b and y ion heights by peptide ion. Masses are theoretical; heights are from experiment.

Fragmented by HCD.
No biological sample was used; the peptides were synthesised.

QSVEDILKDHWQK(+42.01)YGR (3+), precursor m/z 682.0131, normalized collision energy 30
(175.119 1) [y1+]
(216.098 3) [b2+]
(232.140 2) [y2+]
(315.166 1) [b3+]
(395.204 3) [y3+]
(440.227 2) [y6++]
(508.757 5) [y7++]
(565.309 4) [y4+]
(566.270 3) [y8++]
(630.318 8) [y9++]
(676.336 100) [b11++]
(686.860 12) [y10++]
(693.368 8) [y5+]
(743.402 9) [y11++]
(800.915 13) [y12++]
(865.436 12) [y13++]
(879.447 8) [y6+]
(914.971 9) [y14++]
(958.487 5) [y15++]
(1016.506 4) [y7+]
(1131.533 4) [y8+]
(1259.628 1) [y9+]

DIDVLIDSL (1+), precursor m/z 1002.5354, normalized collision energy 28
(229.118 10) [b2+]
(334.161 4) [y3+]
(344.145 61) [b3+]
(443.214 100) [b4+]
(556.298 55) [b5+]
(669.382 8) [b6+]
(871.441 5) [b8+]

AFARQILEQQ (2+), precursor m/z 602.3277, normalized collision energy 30
(147.076 87) [y1+]
(219.113 11) [b2+]
(275.135 26) [y2+]
(344.200 6) [b6++]
(400.742 6) [b7++]
(404.178 6) [y3+]
(446.251 9) [b4+]
(465.264 8) [b8++]
(517.262 7) [y4+]
(529.293 3) [b9++]
(574.310 13) [b5+]
(687.394 59) [b6+]
(800.478 88) [b7+]
(914.505 4) [y7+]
(929.520 100) [b8+]
(985.543 9) [y8+]
(1057.579 45) [b9+]

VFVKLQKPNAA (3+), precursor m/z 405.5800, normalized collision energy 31
(161.092 9) [y2+]
(247.144 31) [b2+]
(275.135 3) [y3+]
(372.188 65) [y4+]
(435.264 100) [y8++]
(484.798 48) [y9++]
(500.283 40) [y5+]
(558.332 50) [y10++]
(628.341 34) [y6+]
(741.425 75) [y7+]
(869.520 45) [y8+]

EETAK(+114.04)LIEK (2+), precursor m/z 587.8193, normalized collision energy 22
(147.113 55) [y1+]
(259.092 41) [b2+]
(276.155 41) [y2+]
(389.239 35) [y3+]
(458.777 79) [y7++]
(502.324 66) [y4+]
(523.298 12) [y8++]
(744.461 59) [y5+]
(815.499 44) [y6+]
(899.483 15) [b7+]
(916.546 100) [y7+]
(1028.526 28) [b8+]

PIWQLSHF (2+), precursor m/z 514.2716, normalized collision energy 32
(166.086 10) [y1+]
(211.144 38) [b2+]
(303.145 54) [y2+]
(390.177 38) [y3+]
(397.223 7) [b3+]
(503.261 27) [y4+]
(525.282 7) [b4+]
(631.320 13) [y5+]
(725.398 6) [b6+]
(817.399 100) [y6+]
(930.483 26) [y7+]

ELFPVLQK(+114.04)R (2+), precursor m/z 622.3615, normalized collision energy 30
(175.119 3) [y1+]
(243.134 35) [b2+]
(390.202 4) [b3+]
(417.257 4) [y2+]
(427.764 73) [y6++]
(501.298 33) [y7++]
(545.315 12) [y3+]
(658.399 28) [y4+]
(757.468 13) [y5+]
(854.521 100) [y6+]
(1001.589 12) [y7+]

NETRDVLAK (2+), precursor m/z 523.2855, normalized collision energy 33
(147.113 96) [y1+]
(218.150 66) [y2+]
(244.093 7) [b2+]
(308.638 7) [b5++]
(331.234 11) [y3+]
(358.172 7) [b6++]
(401.743 19) [y7++]
(430.302 13) [y4+]
(616.269 46) [b5+]
(715.337 71) [b6+]
(802.478 21) [y7+]
(828.421 100) [b7+]
(899.458 76) [b8+]
(931.521 6) [y8+]

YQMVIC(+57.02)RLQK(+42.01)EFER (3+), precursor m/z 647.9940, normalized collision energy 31
(175.119 4) [y1+]
(292.129 17) [b2+]
(423.170 4) [b3+]
(451.230 2) [y3+]
(574.315 2) [y8++]
(654.330 10) [y9++]
(710.872 24) [y10++]
(750.378 2) [y5+]
(760.406 32) [y11++]
(825.926 100) [y12++]
(889.956 9) [y13++]
(991.521 1) [y7+]

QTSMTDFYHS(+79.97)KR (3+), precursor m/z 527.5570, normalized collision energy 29
(175.119 39) [y1+]
(230.114 9) [b2+]
(303.214 19) [y2+]
(304.139 9) [y4++]
(459.205 33) [y6++]
(470.212 10) [y3+]
(516.719 23) [y7++]
(567.242 100) [y8++]
(607.271 9) [y4+]
(632.763 22) [y9++]
(664.261 4) [b6+]
(676.279 42) [y10++]
(726.802 6) [y11++]
(770.335 8) [y5+]
(917.403 9) [y6+]